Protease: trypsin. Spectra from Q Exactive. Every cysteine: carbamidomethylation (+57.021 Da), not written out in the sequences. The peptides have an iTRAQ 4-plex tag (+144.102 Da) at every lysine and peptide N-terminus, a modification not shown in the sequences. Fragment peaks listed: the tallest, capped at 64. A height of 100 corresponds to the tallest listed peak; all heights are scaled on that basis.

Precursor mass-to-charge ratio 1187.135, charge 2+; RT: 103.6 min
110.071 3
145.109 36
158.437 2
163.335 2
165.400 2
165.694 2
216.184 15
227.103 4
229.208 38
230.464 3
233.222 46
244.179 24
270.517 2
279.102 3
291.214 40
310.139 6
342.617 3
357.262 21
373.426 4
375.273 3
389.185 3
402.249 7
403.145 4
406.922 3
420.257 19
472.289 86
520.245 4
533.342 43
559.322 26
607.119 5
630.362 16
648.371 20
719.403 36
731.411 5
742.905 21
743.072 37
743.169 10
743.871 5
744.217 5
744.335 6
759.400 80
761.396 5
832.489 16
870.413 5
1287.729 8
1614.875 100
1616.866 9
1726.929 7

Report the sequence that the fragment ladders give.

Precursor at m/z 1187.135 and 2+, hence neutral mass 2372.255 Da.

y series, reading in from the C-terminus, initial value water plus a proton (19.018):
y1 291.214: +272.196 = K(+144.10)
y2 420.257: +129.043 = E
y3 533.342: +113.085 = L/I
y4 648.371: +115.029 = D
y5 719.403: +71.032 = A
y6 832.489: +113.086 = L/I
y? 1287.729: +455.240 = an unassigned stretch
y? 1614.875: +327.146 = an unassigned stretch
End of the y ladder to MH+: 758.39 = an unassigned stretch

Beginning at a proton (1.007), read the b ions from the N-terminus:
b1 244.179: +243.172 = V with the terminal +144.10
b2 357.262: +113.083 = L/I
b3 472.289: +115.027 = maybe D
b4 559.322: +87.033 = S
b5 630.362: +71.040 = A
b6 759.400: +129.038 = E

Result: VL<gap 115.027>SAE<gap 327.146><gap 455.240>LADLEK, incomplete where a mass is shown. Each L may be isoleucine.

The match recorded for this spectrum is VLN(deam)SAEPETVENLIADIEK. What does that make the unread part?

115.027 Da is N(deam), whose residues add up to 115.027.
327.146 Da is PET, whose residues add up to 327.143.
455.240 Da is VENL, whose residues add up to 455.238.
Calculated mass 2372.257 Da; observed 2372.255 Da.

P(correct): 99%
Labelled peaks:
| m/z | ion |
|---|---|
| 145.109 | intact tag |
| 216.184 | a_1 |
| 227.103 | int(EP) |
| 244.179 | b_1 |
| 291.214 | y_1 |
| 357.262 | b_2 |
| 402.249 | y_2-H2O |
| 403.145 | int(N(deam)SAE) |
| 420.257 | y_2 |
| 472.289 | b_3 |
| 533.342 | y_3 |
| 559.322 | b_4 |
| 630.362 | b_5 |
| 648.371 | y_4 |
| 719.403 | y_5 |
| 731.411 | a_6 |
| 759.400 | b_6 |
| 832.489 | y_6 |
| 1287.729 | y_10 |
| 1614.875 | y_13 |